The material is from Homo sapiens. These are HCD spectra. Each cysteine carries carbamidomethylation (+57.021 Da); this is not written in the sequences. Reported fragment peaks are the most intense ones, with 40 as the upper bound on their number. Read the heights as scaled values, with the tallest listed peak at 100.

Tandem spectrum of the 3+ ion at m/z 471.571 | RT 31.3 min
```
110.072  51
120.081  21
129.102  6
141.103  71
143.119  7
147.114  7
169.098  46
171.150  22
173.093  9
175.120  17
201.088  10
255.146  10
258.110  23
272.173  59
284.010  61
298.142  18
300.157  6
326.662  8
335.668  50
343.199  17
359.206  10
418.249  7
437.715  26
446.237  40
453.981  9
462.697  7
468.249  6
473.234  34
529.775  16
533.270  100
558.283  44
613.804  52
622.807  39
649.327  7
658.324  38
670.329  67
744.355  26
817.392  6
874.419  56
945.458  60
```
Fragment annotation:
mz,ion
175.120,y1
272.173,y2
359.206,y3
446.237,y4
533.270,y5
670.329,y6
335.668,y6 2+
817.392,y7
874.419,y8
437.715,y8 2+
945.458,y9
473.234,y9 2+
529.775,y10 2+
558.283,y11 2+
622.807,y12 2+
658.324,y13 2+
169.098,b2
298.142,b3
468.249,b5
255.146,y2-NH3
326.662,y6-H2O 2+
613.804,y12-H2O 2+
649.327,y13-H2O 2+
141.103,a2
173.093,internal-AE-CO
201.088,internal-AE
258.110,internal-AEG
300.157,internal-EGL
110.072,immonium H
120.081,immonium F
Best match: PAEGLAGFHSSSPR, probability 0.99
PTMs: none; Molecular formula: C61H93N19O20; Share of listed intensity explained: 85%; Bond coverage: 13 of 13; Source protein: KN motif and ankyrin repeat domain-containing protein 4 (KANK4, Q5T7N3); Observed mass: 1411.691 Da; Order taken from the database: none